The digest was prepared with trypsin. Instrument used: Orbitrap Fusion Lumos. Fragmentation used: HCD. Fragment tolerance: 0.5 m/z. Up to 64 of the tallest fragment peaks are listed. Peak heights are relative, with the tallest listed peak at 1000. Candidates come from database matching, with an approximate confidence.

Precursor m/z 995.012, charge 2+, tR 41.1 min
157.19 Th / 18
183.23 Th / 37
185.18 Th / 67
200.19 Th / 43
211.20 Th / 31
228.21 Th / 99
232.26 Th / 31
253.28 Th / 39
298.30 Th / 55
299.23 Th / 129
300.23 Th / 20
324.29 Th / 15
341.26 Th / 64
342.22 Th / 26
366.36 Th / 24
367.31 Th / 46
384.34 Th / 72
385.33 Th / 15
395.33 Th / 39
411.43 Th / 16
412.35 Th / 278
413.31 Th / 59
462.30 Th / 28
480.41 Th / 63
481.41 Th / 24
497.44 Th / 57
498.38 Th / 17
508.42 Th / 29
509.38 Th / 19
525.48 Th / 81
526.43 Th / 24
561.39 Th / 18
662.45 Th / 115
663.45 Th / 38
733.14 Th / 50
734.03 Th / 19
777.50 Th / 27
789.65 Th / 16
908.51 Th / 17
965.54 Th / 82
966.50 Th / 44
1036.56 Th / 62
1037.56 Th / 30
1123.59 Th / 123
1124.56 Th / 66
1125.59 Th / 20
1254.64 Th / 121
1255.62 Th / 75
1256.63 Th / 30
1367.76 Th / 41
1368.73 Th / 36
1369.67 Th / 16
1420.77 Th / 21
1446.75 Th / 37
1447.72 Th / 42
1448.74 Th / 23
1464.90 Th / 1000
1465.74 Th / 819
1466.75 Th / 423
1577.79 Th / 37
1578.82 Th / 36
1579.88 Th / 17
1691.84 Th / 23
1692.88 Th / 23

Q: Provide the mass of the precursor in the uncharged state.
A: Subtract 1.00728 from the m/z and multiply the result by 2: 1988.009 Da.

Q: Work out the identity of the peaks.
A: y2+ (232.26) | y4+ (462.30) | y5+ (561.39) | y6+ (662.45) | y7+ (777.50) | y8+ (908.51) | y9+ (965.54) | y10+ (1036.56) | y11+ (1123.59) | y12+ (1254.64) | y13+ (1367.76) | y14+ (1464.90) | y14++ (733.14) | y15+ (1577.79) | y16+ (1691.84) | b2+ (185.18) | b3+ (298.30) | b4+ (412.35) | b5+ (525.48) | y14-H2O+ (1446.75) | y14-NH3+ (1447.72) | b4-NH3+ (395.33) | b5-NH3+ (508.42) | a4+ (384.34) | a5+ (497.44) | b4+ 13C (413.31) | b5+ 13C (526.43) | y6+ 13C (663.45) | y9+ 13C (966.50) | y10+ 13C (1037.56) | y11+ 13C (1124.56) | y12+ 13C (1255.62) | y13+ 13C (1368.73) | y14-NH3+ 13C (1448.74) | y14+ 13C (1465.74) | y15+ 13C (1578.82) | y16+ 13C (1692.88)

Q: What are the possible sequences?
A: IALNIPIMSAGMDTVTEGR, 99%

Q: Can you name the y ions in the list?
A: y2, y4, y5, y6, y7, y8, y9, y10, y11, y12, y13, y14, y15 and y16.